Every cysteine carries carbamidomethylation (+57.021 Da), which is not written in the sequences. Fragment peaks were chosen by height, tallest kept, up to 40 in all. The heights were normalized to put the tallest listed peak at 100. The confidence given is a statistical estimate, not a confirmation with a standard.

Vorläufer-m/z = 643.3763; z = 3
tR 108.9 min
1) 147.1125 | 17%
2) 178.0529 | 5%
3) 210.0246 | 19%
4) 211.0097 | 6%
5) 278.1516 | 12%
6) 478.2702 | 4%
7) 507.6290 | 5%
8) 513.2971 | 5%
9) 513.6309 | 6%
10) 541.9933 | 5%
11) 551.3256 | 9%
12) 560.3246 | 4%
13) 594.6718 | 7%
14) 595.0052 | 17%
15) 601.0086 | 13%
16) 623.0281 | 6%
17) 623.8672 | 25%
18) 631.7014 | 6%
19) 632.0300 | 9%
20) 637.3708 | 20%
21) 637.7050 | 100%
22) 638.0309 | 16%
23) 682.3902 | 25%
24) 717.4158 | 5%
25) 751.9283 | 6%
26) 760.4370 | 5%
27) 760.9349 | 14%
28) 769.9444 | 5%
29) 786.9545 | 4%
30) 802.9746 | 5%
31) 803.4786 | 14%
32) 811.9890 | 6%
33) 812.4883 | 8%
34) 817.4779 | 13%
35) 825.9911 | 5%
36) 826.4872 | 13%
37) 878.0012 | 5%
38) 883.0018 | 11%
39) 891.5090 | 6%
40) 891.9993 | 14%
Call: SLRPLDRRTIIESIMK
Confidence: 90%
Modified residues: none
Formula: C83H150N26O24S
Explained intensity: 55%
Bond coverage: 4 of 15
Residues the ladder does not order: S1-D6, R7-E12, S13-I14
Annotation: y1 = 147.11 | y2 = 278.15 | y4 = 478.27 | y10++ = 623.87 | b6 = 682.39 | b14++ = 825.99 | b15++ = 891.51 | b12-NH3++ = 717.42 | b13-H2O++ = 760.44 | b13-NH3++ = 760.93 | b14-NH3++ = 817.48 | b15-NH3++ = 883.00 | parent-H2O+++ = 637.37 | parent-NH3+++ = 637.71

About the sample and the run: Species in the dataset: Leishmania tarentolae and Trypanosoma cruzi cruzi. Peptides were generated by digestion with trypsin. Acquisition was done on Q Exactive.